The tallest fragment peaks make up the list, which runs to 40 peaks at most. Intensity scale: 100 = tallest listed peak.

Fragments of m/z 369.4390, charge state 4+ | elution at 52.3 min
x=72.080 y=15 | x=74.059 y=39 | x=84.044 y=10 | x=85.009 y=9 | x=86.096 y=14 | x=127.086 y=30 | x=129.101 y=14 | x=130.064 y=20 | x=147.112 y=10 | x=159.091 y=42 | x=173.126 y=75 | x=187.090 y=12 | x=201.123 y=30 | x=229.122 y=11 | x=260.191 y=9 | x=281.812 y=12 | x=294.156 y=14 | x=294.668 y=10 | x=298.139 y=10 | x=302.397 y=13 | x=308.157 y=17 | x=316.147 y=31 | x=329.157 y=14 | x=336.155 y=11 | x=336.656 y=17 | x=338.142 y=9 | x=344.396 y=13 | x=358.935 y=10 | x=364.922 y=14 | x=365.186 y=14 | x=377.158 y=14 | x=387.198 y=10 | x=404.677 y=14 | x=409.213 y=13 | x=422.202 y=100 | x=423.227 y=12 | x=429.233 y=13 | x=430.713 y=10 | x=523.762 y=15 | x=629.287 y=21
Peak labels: 147.112 is y1; 74.059 is y1 2+; 423.227 is y3; 430.713 is y6 2+; 523.762 is y7 2+; 387.198 is y8 3+; 201.123 is b2; 316.147 is b3; 429.233 is b4; 129.101 is y1-H2O; 336.155 is y5-H2O 2+; 336.656 is y5-NH3 2+; 422.202 is y6-NH3 2+; 629.287 is y9-NH3 2+; 298.139 is b3-H2O; 173.126 is a2; 365.186 is prec-NH3 4+; 72.080 is Imm-V; 84.044 is Imm-E-H2O; 86.096 is Imm-L/I; 159.091 is Imm-W
Matches:
* TVDLWK(+43.01)EHFEK 0.85
Matched intensity: 67% | Cleavages seen: 6 of 10 | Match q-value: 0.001 | From protein: Thioredoxin H-type 1 (L484_021898, W9S3Z3) | Observed mass: 1473.727 Da

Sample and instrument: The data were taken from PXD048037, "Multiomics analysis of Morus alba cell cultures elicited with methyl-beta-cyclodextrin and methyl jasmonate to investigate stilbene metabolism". Organism(s): Morus alba. Enzyme: trypsin. Recorded with CID fragmentation (instrument: 6550 iFunnel Q-TOF LC/MS).